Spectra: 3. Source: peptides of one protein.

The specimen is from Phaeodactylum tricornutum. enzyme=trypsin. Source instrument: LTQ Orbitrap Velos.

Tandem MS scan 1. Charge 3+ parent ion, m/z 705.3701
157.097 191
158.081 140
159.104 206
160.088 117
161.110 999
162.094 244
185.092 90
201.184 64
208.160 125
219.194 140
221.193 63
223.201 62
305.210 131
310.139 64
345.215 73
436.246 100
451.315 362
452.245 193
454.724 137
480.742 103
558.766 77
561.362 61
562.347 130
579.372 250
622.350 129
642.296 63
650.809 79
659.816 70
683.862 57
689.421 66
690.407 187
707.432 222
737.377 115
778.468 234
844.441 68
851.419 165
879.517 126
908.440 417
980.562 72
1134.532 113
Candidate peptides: {"(+304.21)-M(+15.99)GLDNGPETTAQQK(+304.21)": "confident, 99%"}
Peak labels:
tag ion	305.21
y1	451.32
b1	452.25
y2-H2O	561.36
y2-NH3	562.35
y2	579.37
b3	622.35
y3-H2O	689.42
y3-NH3	690.41
y3	707.43
b4	737.38
y4	778.47
b6-CH4SO	844.44
b5	851.42
y5	879.52
b6	908.44
y6	980.56
b8	1134.53

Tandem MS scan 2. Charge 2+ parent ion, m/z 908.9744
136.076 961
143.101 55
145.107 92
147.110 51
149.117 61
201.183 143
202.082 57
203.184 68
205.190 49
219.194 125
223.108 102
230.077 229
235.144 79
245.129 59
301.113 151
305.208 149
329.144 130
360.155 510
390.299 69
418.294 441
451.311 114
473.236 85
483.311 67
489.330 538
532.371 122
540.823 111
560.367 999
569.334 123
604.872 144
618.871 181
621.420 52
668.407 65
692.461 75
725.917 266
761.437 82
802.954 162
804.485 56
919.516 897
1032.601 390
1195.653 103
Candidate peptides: {"(+304.21)-LAAPFDLYVNDAFG": "confident, 99%"}
Peak labels:
immonium Y	136.08
int(ND-CO)	202.08
y2	223.11
int(ND)	230.08
int(PF)	245.13
int(NDA)	301.11
tag ion	305.21
int(VND)	329.14
int(PFD)	360.16
a1	390.30
b1	418.29
int(PFDL)	473.24
b2	489.33
a3	532.37
b3	560.37
b5	804.49
b6	919.52
b7	1032.60
b8	1195.65

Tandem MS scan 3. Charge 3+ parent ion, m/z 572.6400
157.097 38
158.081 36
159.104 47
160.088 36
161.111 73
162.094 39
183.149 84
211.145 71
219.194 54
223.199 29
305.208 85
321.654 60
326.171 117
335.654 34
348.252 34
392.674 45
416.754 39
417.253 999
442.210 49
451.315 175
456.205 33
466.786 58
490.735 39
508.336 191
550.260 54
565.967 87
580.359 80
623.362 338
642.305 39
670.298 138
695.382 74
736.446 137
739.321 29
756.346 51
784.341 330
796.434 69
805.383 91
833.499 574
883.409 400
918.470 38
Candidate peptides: {"(+304.21)-C(+47.98)DVNVPLDGK(+304.21)": "fairly confident, 90%"}
Peak labels:
int(PL-CO)	183.15
int(PL)	211.15
tag ion	305.21
int(PLD)	326.17
y5++	417.25
y1	451.32
b1	456.21
y6++	466.79
y2	508.34
y3	623.36
a3	642.31
b3	670.30
y4	736.45
a4	756.35
b4	784.34
y5	833.50
b5	883.41

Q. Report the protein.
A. Phosphoglycerate kinase (PGK1, Q9M7P7).

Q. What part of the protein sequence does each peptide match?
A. CDVNVPLDGK (63-72), LAAPFDLYVNDAFG (177-190), MGLDNGPETTAQQK (335-348).

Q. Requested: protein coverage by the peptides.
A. That is 38 of 441 residues, so 9%.